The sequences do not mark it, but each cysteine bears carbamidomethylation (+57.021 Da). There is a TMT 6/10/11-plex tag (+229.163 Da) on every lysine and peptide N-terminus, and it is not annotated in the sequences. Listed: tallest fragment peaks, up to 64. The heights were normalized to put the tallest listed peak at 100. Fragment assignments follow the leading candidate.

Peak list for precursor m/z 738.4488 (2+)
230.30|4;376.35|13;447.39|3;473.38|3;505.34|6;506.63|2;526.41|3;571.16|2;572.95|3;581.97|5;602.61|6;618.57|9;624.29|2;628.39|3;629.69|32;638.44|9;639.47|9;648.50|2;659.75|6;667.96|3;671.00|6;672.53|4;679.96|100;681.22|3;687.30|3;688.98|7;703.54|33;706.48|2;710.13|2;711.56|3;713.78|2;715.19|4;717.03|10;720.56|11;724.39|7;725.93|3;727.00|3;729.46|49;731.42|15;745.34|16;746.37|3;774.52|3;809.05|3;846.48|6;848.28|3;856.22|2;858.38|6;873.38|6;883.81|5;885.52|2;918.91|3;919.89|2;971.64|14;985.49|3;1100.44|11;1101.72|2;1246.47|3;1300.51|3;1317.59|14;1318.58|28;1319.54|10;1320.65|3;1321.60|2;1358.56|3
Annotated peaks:
* 729.46 = prec-H2O^2
* 745.34 = b5
* 731.42 = y4
* 376.35 = y1
* 1100.44 = b8
* 618.57 = y3
* 858.38 = b6
* 746.37 = b5 13C
* 885.52 = y6
Best hit: DVFPGIELK
Chance of being right: 45%
Other contenders: DVFPGILEK (10%); other (45%)
Two adjacent residues could be the other way round.
Neutral mass: 1474.883 Da

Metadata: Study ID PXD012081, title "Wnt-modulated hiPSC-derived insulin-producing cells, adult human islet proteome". The analysed material came from Homo sapiens. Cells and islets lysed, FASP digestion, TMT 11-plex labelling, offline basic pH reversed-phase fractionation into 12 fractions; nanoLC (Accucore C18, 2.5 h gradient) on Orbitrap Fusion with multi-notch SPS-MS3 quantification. Sample details: run type: fraction series; material: hiPSC-derived pancreatic endocrine cells and adult pancreatic islets (mixed in TMT pool); extract: basic pH reversed-phase peptide fraction. Digestion enzyme: trypsin. Instrument: Orbitrap Fusion, CID. Fragment m/z values are accurate only to about 0.5.